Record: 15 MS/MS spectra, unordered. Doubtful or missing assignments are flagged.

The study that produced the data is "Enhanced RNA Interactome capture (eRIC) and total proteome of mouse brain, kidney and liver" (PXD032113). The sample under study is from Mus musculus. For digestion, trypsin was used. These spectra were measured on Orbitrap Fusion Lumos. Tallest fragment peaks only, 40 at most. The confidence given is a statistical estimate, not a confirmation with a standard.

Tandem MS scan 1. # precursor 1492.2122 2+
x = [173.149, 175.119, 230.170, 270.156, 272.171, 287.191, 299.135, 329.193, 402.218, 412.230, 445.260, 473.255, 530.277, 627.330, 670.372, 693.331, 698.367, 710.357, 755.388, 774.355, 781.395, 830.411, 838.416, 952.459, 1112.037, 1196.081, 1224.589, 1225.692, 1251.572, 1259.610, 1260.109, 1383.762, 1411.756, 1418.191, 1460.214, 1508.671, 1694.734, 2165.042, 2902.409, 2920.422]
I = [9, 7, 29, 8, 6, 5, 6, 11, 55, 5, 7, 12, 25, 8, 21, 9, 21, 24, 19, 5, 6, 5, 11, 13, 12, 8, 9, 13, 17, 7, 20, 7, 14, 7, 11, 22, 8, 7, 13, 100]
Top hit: [+229.1629]-GDAGPAGP[+15.9949]K[+229.1629]GEP[+15.9949]GSP[+15.9949]GENGAP[+15.9949]GQM[+15.9949]GPR, leaning, 75%
Observed mass: 2982.410 Da
Interpreted peaks: [(175.119, "y1"), (230.170, "tag ion"), (272.171, "y2"), (287.191, "b1"), (299.135, "int(P[+15.9949]GQ)"), (329.193, "y3"), (402.218, "b2"), (412.230, "y4-CH4SO"), (445.260, "a3"), (473.255, "b3"), (530.277, "b4"), (627.330, "b5"), (670.372, "a6"), (698.367, "b6"), (710.357, "y7-CH4SO"), (755.388, "b7"), (774.355, "y7"), (781.395, "y8-CH4SO"), (838.416, "y9-CH4SO"), (952.459, "y10-CH4SO"), (1225.692, "b9"), (1251.572, "y13-CH4SO"), (1383.762, "a11"), (1411.756, "b11"), (1460.214, "precursor-CH4SO(2+)"), (1508.671, "y16-CH4SO"), (1694.734, "y18-CH4SO"), (2165.042, "y20-CH4SO")]

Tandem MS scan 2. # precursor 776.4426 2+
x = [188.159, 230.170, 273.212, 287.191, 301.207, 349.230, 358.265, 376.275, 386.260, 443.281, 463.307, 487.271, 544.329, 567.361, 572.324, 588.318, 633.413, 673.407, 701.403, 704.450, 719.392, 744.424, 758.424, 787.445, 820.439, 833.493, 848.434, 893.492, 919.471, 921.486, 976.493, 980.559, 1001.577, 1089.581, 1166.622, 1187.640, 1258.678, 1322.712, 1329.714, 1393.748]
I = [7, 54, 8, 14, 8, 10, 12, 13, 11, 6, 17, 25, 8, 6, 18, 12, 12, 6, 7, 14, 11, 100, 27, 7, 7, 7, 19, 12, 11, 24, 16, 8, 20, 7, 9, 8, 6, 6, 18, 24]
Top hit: [+229.1629]-GVGEFEAGISK[+229.1629], confident, 99%
Intensity explained: 45%; Observed mass: 1550.871 Da; Order not fixed by the main ion series: none
Interpreted peaks: [(230.170, "tag ion"), (287.191, "b1"), (358.265, "a2"), (376.275, "y1"), (386.260, "b2"), (443.281, "b3"), (463.307, "y2"), (544.329, "a4"), (572.324, "b4"), (633.413, "y4"), (704.450, "y5"), (719.392, "b5"), (820.439, "a6"), (833.493, "y6"), (848.434, "b6"), (919.471, "b7"), (976.493, "b8"), (980.559, "y7"), (1089.581, "b9"), (1166.622, "y9")]

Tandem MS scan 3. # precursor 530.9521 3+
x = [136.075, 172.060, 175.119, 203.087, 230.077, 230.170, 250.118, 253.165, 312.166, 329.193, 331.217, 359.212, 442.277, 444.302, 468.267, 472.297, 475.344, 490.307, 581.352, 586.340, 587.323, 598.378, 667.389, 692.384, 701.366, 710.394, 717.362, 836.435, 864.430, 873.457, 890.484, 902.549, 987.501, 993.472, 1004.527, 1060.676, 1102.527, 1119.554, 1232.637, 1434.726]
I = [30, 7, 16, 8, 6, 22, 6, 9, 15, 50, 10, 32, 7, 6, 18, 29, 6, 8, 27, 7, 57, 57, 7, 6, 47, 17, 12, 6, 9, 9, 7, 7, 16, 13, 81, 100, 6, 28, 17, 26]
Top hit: [+229.1629]-ELN[+0.9840]NYEIRPGR, confident, 98%
Intensity explained: 75%; Taxon: Mus musculus; Observed mass: 1589.834 Da; Order not fixed by the main ion series: I7-R8, P9-G10
Interpreted peaks: [(136.075, "imm Y"), (175.119, "y1"), (230.077, "int(N[+0.9840]N)"), (230.170, "tag ion"), (312.166, "y3-NH3"), (329.193, "y3"), (331.217, "a1"), (359.212, "b1"), (444.302, "a2"), (468.267, "y4-NH3"), (472.297, "b2"), (581.352, "y5-NH3"), (587.323, "b3"), (598.378, "y5"), (701.366, "b4"), (710.394, "y6-NH3"), (836.435, "a5"), (864.430, "b5"), (873.457, "y7-NH3"), (890.484, "y7"), (987.501, "y8-NH3"), (993.472, "b6"), (1004.527, "y8"), (1102.527, "y9-NH3"), (1119.554, "y9"), (1232.637, "y10")]

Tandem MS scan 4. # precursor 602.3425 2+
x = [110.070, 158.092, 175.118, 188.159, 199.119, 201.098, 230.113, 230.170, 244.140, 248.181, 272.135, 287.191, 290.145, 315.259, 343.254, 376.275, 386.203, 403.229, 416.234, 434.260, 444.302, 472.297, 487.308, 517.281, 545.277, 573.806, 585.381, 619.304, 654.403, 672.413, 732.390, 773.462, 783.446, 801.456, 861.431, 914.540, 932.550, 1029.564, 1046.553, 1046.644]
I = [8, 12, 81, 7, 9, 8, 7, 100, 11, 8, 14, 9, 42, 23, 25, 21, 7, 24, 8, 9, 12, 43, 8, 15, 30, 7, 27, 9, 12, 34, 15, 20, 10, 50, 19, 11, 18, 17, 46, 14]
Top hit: [+229.1629]-IEISELN[+0.9840]R, confident, 99%
Intensity explained: 71%; Observed mass: 1202.670 Da; Order not fixed by the main ion series: none
Interpreted peaks: [(158.092, "y1-NH3"), (175.118, "y1"), (230.170, "tag ion"), (272.135, "y2-H2O"), (290.145, "y2"), (315.259, "a1"), (343.254, "b1"), (386.203, "y3-NH3"), (403.229, "y3"), (444.302, "a2"), (472.297, "b2"), (585.381, "b3"), (619.304, "y5"), (654.403, "b4-H2O"), (672.413, "b4"), (732.390, "y6"), (773.462, "a5"), (783.446, "b5-H2O"), (801.456, "b5"), (861.431, "y7"), (914.540, "b6"), (1029.564, "b7")]

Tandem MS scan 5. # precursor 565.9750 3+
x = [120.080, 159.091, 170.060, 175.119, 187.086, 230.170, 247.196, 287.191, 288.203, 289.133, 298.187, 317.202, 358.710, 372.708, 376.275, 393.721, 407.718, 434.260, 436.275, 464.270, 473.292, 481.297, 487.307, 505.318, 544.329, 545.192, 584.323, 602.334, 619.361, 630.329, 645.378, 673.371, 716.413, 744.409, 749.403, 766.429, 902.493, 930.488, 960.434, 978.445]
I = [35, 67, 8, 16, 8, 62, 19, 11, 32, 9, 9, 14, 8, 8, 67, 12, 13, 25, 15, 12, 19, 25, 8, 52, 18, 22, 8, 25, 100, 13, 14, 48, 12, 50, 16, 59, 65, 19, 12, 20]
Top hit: K[+229.1629]DAEAWFNEK[+229.1629], leaning, 70%; or [+229.1629]-KDAEAWFNEK[+229.1629], doubtful, 30%
Taxon: Homo sapiens; Observed mass: 1694.903 Da
Interpreted peaks (first sequence): [(120.080, "imm F"), (159.091, "imm W"), (230.170, "tag ion"), (372.708, "b5(2+)"), (376.275, "y1"), (473.292, "b2"), (487.307, "y2-H2O"), (505.318, "y2"), (544.329, "b3"), (602.334, "y3-NH3"), (619.361, "y3"), (645.378, "a4"), (673.371, "b4"), (716.413, "a5"), (744.409, "b5"), (749.403, "y4-NH3"), (766.429, "y4"), (902.493, "a6"), (930.488, "b6")]

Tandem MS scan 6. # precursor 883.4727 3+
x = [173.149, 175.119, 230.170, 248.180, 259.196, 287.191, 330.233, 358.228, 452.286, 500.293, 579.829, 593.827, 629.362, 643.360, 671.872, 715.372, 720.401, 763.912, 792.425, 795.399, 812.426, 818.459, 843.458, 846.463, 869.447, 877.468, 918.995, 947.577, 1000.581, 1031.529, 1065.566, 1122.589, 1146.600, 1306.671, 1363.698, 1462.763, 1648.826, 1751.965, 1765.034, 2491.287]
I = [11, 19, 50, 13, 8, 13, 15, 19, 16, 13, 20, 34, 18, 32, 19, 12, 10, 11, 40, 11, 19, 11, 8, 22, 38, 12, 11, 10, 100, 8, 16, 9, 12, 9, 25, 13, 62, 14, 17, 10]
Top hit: [+229.1629]-GAP[+15.9949]GK[+229.1629]DGEVGPSGPVGPP[+15.9949]GLAGER, leaning, 70%
Observed mass: 2647.396 Da
Interpreted peaks: [(175.119, "y1"), (230.170, "tag ion"), (259.196, "a1"), (287.191, "b1"), (330.233, "a2"), (358.228, "b2"), (593.827, "b8(2+)"), (643.360, "b9(2+)"), (671.872, "b10(2+)"), (715.372, "y7"), (720.401, "b11(2+)"), (763.912, "b12(2+)"), (792.425, "b13(2+)"), (795.399, "y8-NH3"), (812.426, "y8"), (869.447, "y9"), (877.468, "precursor-H2O(3+)"), (918.995, "b16(2+)"), (1000.581, "b6"), (1065.566, "y11"), (1122.589, "y12"), (1306.671, "y14"), (1363.698, "y15"), (1462.763, "y16"), (1648.826, "y18")]

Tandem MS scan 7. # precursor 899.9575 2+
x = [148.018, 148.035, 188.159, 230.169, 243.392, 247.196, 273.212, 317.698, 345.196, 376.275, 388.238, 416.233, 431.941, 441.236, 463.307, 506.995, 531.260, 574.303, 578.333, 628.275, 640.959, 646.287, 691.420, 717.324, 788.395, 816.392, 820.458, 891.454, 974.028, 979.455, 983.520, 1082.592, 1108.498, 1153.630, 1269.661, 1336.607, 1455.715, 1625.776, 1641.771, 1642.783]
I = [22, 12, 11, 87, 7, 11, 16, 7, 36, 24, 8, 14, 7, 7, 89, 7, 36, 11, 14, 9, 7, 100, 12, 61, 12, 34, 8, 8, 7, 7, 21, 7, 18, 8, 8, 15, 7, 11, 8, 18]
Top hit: [+229.1629]-DADDAVYELN[+0.9840]SK[+229.1629], confident, 99%
Intensity explained: 77%; Taxon: Mus musculus; Observed mass: 1797.900 Da; Order not fixed by the main ion series: none
Interpreted peaks: [(230.169, "tag ion"), (345.196, "b1"), (376.275, "y1"), (388.238, "a2"), (416.233, "b2"), (463.307, "y2"), (531.260, "b3"), (578.333, "y3"), (628.275, "b4-H2O"), (646.287, "b4"), (691.420, "y4"), (717.324, "b5"), (788.395, "a6"), (816.392, "b6"), (820.458, "y5"), (979.455, "b7"), (983.520, "y6"), (1082.592, "y7"), (1108.498, "b8"), (1153.630, "y8"), (1336.607, "b10")]

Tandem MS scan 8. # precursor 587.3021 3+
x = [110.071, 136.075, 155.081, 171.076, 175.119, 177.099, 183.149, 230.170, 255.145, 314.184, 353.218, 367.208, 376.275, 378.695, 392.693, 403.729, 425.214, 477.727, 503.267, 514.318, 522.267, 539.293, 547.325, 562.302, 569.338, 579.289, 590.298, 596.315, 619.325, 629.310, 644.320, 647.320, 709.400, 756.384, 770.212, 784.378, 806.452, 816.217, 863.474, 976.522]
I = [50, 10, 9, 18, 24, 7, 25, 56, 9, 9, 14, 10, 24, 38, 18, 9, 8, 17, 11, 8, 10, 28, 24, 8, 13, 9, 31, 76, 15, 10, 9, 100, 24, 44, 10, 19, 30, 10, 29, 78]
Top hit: [+229.1629]-DGTSGHP[+15.9949]GPIGPP[+15.9949]GPR, leaning, 75%
Observed mass: 1758.884 Da
Interpreted peaks: [(110.071, "imm H"), (155.081, "int(GP)"), (171.076, "int(P[+15.9949]G)"), (175.119, "y1"), (230.170, "tag ion"), (255.145, "y2-NH3"), (392.693, "b6(2+)"), (403.729, "y8(2+)"), (425.214, "y4-NH3"), (477.727, "b8(2+)"), (503.267, "b3"), (522.267, "y5-NH3"), (539.293, "y5"), (562.302, "a4"), (579.289, "y6-NH3"), (590.298, "b4"), (596.315, "y6"), (619.325, "a5"), (647.320, "b5"), (709.400, "y7"), (756.384, "a6"), (784.378, "b6"), (806.452, "y8"), (863.474, "y9"), (976.522, "y10")]

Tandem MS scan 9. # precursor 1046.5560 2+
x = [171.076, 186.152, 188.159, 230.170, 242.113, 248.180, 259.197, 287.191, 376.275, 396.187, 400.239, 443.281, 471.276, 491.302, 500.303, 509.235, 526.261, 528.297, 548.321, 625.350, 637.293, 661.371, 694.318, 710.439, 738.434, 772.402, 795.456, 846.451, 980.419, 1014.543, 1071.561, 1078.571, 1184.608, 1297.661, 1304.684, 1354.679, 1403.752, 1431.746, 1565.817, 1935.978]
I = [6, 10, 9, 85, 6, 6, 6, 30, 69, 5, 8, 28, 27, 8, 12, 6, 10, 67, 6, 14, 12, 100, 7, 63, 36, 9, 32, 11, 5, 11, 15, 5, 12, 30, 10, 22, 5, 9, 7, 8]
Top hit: [+229.1629]-GP[+15.9949]AGPIGP[+15.9949]P[+15.9949]GPAGQP[+15.9949]GDK[+229.1629], fairly confident, 90%
Intensity explained: 90%; Taxon: Mus musculus; Observed mass: 2091.097 Da; Order not fixed by the main ion series: P11-A12, G13-Q14
Interpreted peaks: [(171.076, "int(GP[+15.9949])"), (230.170, "tag ion"), (242.113, "int(QP[+15.9949])"), (259.197, "a1"), (287.191, "b1"), (376.275, "y1"), (396.187, "int(P[+15.9949]GPAG)"), (400.239, "b2"), (443.281, "a3"), (471.276, "b3"), (491.302, "y2"), (500.303, "a4"), (509.235, "int(P[+15.9949]P[+15.9949]GPAG)"), (528.297, "b4"), (548.321, "y3"), (625.350, "b5"), (661.371, "y4"), (710.439, "a6"), (738.434, "b6"), (772.402, "y5-NH3"), (795.456, "b7"), (846.451, "y6"), (1014.543, "y8"), (1071.561, "y9"), (1078.571, "b10"), (1184.608, "y10"), (1297.661, "y11"), (1354.679, "y12"), (1403.752, "a14"), (1431.746, "b14")]

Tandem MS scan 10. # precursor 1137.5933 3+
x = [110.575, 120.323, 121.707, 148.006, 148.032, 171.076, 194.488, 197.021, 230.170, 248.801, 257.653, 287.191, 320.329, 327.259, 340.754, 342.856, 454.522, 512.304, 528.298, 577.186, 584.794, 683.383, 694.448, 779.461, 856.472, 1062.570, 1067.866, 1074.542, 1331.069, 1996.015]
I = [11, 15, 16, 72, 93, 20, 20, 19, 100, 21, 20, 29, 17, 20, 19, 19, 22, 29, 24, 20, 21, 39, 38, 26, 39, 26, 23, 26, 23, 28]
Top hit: [+229.1629]-GPAGPIGP[+15.9949]P[+15.9949]GPAGQP[+15.9949]GDK[+229.1629]GEGGSP[+15.9949]GLP[+15.9949]GIAGPR, doubtful, 30%
Observed mass: 3409.758 Da
Interpreted peaks: [(230.170, "tag ion"), (287.191, "b1"), (512.304, "b4"), (683.383, "y7"), (779.461, "b7"), (1062.570, "b10"), (1996.015, "y19")]

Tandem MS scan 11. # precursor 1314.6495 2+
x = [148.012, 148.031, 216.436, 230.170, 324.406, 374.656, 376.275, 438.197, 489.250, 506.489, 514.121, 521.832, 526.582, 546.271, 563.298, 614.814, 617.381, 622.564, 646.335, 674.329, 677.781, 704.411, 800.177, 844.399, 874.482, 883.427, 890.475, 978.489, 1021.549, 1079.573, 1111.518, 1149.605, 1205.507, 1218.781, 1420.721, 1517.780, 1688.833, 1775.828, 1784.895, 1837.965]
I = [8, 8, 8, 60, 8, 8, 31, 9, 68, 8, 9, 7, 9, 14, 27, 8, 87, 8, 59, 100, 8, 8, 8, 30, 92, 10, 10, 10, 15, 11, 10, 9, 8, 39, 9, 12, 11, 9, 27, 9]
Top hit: [+229.1629]-GSDGQP[+15.9949]GPP[+15.9949]GPP[+15.9949]GTAGFP[+15.9949]GSP[+15.9949]GAK[+229.1629], leaning, 70%
Observed mass: 2627.284 Da
Interpreted peaks: [(230.170, "tag ion"), (376.275, "y1"), (438.197, "int(P[+15.9949]GPP[+15.9949]G)"), (489.250, "b3"), (546.271, "b4"), (617.381, "y4"), (646.335, "a5"), (674.329, "b5"), (704.411, "y5"), (844.399, "b7"), (874.482, "y7"), (1021.549, "y8"), (1111.518, "b10"), (1149.605, "y10"), (1420.721, "y13"), (1517.780, "y14"), (1784.895, "y17")]

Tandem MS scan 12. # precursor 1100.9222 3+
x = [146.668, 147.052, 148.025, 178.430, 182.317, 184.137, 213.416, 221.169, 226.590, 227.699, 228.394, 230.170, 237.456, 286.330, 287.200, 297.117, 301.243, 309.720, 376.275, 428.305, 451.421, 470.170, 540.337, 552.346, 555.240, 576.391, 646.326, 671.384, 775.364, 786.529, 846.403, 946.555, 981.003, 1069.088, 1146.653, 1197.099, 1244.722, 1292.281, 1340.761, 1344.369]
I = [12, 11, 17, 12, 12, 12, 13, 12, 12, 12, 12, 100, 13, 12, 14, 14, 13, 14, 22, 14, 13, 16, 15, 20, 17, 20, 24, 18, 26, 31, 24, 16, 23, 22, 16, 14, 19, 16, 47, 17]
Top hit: [+229.1629]-SEAEEAITSFN[+0.9840]GHK[+229.1629]PPGSSEPITVK[+229.1629], fairly confident, 90%
Intensity explained: 53%; Taxon: Mus musculus; Observed mass: 3299.745 Da; Order not fixed by the main ion series: S1-E4, I7-N11, G12-K14, G17-E20, P21-I22, T23-V24
Interpreted peaks: [(230.170, "tag ion"), (376.275, "y1"), (552.346, "int(GHK[+229.1629])"), (555.240, "int(PPGSSE)"), (576.391, "y3"), (646.326, "b4"), (775.364, "b5"), (786.529, "y5"), (846.403, "b6"), (946.555, "y14(2+)"), (981.003, "b14(2+)"), (1069.088, "y16-NH3(2+)"), (1146.653, "y9"), (1340.761, "y11")]

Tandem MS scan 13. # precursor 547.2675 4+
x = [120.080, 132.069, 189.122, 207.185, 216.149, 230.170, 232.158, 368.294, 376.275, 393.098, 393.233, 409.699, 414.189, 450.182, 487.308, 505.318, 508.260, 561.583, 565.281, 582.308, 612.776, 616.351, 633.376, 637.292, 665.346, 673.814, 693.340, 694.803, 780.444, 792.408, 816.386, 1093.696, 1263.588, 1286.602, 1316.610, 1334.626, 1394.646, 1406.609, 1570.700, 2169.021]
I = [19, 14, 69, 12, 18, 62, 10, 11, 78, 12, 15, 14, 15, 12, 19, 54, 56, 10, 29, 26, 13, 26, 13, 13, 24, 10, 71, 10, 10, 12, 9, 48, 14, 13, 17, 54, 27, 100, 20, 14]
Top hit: [+229.1629]-YDGQVAVFGSDFQEK[+229.1629] plus a calcium ion in place of two protons (+37.947 Da), site not determined, fairly confident, 90%
Taxon: Mus musculus; Observed mass: 2185.041 Da
Interpreted peaks: [(120.080, "imm F"), (230.170, "tag ion"), (376.275, "y1"), (393.233, "b1"), (487.308, "y2-H2O"), (505.318, "y2"), (508.260, "b2"), (565.281, "b3"), (612.776, "y8(2+)"), (616.351, "y3-NH3"), (633.376, "y3"), (665.346, "a4"), (693.340, "b4"), (780.444, "y4"), (792.408, "b5"), (1394.646, "y10"), (1406.609, "b11")]

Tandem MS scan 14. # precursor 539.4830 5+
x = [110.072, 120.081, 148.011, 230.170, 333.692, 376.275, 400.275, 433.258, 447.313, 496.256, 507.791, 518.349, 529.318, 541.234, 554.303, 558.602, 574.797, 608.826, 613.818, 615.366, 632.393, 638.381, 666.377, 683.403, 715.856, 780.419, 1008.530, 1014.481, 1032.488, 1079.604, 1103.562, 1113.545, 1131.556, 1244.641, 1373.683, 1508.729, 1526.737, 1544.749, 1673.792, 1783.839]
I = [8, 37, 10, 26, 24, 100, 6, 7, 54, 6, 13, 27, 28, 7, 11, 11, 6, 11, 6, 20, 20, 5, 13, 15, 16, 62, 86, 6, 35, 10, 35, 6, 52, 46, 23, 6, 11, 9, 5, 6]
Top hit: [+229.1629]-LGEHNIDVLEGNEQFINAAK[+229.1629], carrying an aluminium ion in place of three protons (+23.958 Da) at an undetermined site, fairly confident, 90%
Taxon: Sus scrofa; Observed mass: 2692.379 Da
Interpreted peaks: [(110.072, "imm H"), (120.081, "imm F"), (230.170, "tag ion"), (333.692, "b4(2+)"), (376.275, "y1"), (400.275, "b2"), (447.313, "y2"), (518.349, "y3"), (529.318, "b3"), (613.818, "b9-H2O(2+)"), (615.366, "y4-NH3"), (632.393, "y4"), (638.381, "a4"), (666.377, "b4"), (715.856, "b11(2+)"), (780.419, "b5"), (1014.481, "b7-H2O"), (1032.488, "b7"), (1103.562, "a8"), (1113.545, "b8-H2O"), (1131.556, "b8"), (1244.641, "b9"), (1373.683, "b10"), (1526.737, "b12-H2O"), (1544.749, "b12"), (1673.792, "b13"), (1783.839, "b14-H2O")]

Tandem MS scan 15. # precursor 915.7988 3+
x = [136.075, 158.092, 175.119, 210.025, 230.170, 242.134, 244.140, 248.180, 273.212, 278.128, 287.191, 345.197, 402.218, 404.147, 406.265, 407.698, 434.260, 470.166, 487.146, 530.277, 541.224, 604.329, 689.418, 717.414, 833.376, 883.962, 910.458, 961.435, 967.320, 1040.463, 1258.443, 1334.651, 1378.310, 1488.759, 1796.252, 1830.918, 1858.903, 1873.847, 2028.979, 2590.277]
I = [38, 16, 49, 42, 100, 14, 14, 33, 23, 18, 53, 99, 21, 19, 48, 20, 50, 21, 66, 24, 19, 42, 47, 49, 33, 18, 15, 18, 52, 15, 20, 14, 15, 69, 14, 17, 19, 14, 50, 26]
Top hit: [+229.1629]-GFP[+15.9949]GLP[+15.9949]GPSGEP[+15.9949]GK[+229.1629]QGPSGSSGER, doubtful, 35%
Observed mass: 2744.375 Da
Interpreted peaks: [(158.092, "y1-NH3"), (175.119, "y1"), (230.170, "tag ion"), (287.191, "b1"), (406.265, "a2"), (434.260, "b2"), (541.224, "int(P[+15.9949]GPSGE)"), (604.329, "b4"), (689.418, "a5"), (717.414, "b5"), (833.376, "y9"), (961.435, "y10"), (1488.759, "y13"), (1858.903, "y17"), (2028.979, "y19")]